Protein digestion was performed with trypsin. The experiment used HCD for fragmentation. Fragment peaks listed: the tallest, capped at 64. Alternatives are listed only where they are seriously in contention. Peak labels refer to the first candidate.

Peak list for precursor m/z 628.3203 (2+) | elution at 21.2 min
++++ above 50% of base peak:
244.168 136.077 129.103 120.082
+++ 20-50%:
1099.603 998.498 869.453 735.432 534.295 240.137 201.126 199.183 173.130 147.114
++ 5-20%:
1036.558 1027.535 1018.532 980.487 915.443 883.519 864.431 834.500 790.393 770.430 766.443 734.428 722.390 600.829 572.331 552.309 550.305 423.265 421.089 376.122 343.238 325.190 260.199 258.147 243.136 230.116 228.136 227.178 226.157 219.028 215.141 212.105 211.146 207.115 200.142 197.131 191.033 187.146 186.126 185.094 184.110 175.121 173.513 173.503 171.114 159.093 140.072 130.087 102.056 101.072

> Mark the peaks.
imm E = 102.056 | y(1)-H2O = 129.103 | y(1)-NH3 = 130.087 | imm Y = 136.077 | y(1) = 147.114 | b(3)-H2O = 240.137 | b(3) = 258.147 | y(2) = 260.199 | y(3) = 423.265 | y(4)-H2O = 534.295 | y(4) = 552.309 | y(6) = 766.443 | y(7) = 869.453 | y(8)-H2O = 980.487 | y(8) = 998.498

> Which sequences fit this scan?
GSIECTIEYLK, probability 99%